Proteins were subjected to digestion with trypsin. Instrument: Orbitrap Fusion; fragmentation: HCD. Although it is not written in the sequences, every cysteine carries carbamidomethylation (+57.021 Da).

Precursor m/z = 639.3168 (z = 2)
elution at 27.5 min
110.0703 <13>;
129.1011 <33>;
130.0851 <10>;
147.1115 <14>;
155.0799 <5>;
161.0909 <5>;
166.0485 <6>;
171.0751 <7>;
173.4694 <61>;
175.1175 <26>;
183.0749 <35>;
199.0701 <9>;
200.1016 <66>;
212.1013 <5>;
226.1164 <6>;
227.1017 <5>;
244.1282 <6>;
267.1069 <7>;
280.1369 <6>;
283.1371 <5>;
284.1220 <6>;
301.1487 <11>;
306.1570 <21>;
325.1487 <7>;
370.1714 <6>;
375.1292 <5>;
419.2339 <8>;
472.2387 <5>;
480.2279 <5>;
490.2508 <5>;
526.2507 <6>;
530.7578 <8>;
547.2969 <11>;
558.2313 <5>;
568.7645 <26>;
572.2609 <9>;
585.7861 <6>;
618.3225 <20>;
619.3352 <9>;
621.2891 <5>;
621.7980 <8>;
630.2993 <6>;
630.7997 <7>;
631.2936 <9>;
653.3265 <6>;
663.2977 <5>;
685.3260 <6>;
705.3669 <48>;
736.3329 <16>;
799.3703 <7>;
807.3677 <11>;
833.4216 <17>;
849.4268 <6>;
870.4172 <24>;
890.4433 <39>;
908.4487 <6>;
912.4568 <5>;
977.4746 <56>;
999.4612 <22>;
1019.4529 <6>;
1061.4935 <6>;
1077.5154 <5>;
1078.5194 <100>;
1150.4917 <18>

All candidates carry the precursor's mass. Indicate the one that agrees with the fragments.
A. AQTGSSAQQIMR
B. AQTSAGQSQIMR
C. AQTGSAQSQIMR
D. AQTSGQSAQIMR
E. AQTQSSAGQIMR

D - AQTSGQSAQIMR. How many b and y ions does each candidate match? 8 for A, 8 for B, 8 for C, 10 for D and 8 for E.

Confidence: 99%
Matched peaks: [(175.12, "y1"), (306.16, "y2"), (547.30, "y4"), (705.37, "y6"), (833.42, "y7"), (890.44, "y8"), (977.47, "y9"), (1078.52, "y10"), (200.10, "b2"), (301.15, "b3"), (1061.49, "y10-NH3"), (530.76, "y10-H2O++"), (183.07, "b2-NH3"), (283.14, "b3-H2O"), (284.12, "b3-NH3"), (370.17, "b4-H2O"), (630.80, "precursor-NH3++")]